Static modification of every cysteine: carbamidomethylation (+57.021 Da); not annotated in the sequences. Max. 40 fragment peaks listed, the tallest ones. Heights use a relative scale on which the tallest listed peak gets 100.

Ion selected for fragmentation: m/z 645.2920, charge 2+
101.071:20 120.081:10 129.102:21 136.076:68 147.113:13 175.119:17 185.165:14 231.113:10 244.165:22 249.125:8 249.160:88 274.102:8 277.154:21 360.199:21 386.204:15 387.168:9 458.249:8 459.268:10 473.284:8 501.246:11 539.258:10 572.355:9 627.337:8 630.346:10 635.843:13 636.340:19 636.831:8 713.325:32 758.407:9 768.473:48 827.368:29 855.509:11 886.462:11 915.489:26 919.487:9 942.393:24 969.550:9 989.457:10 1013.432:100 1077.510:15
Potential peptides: {"YIADNPDYYR": "99%"}
Mods: none
Theoretical neutral mass: 1288.5724 Da
Precursor error: -2.3 ppm
Share of listed intensity explained: 48%
Bonds covered: 6 of 9
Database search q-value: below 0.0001
Stretches of unproven order: Y1-I2, P6-D7
Fragment assignments:
imm. Y: 136.076
y1: 175.119
a2: 249.160
b2: 277.154
y3: 501.246
y5: 713.325
y6: 827.368
y7: 942.393
y8: 1013.432

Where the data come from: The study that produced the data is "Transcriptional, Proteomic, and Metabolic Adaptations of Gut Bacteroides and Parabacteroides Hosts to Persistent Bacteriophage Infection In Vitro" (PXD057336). Digest: trypsin. MS/MS on Orbitrap Exploris 480, fragmentation by HCD.